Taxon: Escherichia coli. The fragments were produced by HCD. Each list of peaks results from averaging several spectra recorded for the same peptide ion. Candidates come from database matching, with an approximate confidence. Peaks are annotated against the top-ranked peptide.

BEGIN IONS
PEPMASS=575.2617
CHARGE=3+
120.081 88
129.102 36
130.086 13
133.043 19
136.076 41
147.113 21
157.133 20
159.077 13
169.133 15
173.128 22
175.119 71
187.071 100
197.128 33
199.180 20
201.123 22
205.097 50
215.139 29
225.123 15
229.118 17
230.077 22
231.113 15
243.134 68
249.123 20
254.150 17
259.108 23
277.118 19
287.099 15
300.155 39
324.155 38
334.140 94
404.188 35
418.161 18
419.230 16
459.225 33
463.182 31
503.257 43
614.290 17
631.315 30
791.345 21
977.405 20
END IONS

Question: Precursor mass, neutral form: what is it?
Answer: In daltons, 1722.763, from (m/z − 1.00728) × 3.

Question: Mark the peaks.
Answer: 175.119 = y1 +R, 404.188 = y3 +ND, 503.257 = y4 +V, 631.315 = y5 +Q, 791.345 = y6 +C(cam), 977.405 = y8 +DA, 230.077 = b2 +DN, 287.099 = b3 +G, 614.290 = y5-NH3, 300.155 = int LDA, 120.081 = immonium F, 133.043 = immonium C(cam)

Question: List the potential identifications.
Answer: {"DNGFTVLDAC(cam)QVNDR": "99%"}

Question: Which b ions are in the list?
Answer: b2 and b3.

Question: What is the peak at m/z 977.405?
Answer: m/z 977.405 is assigned as y8, that is, the last 8 residues (DACQVNDR), charge 1+.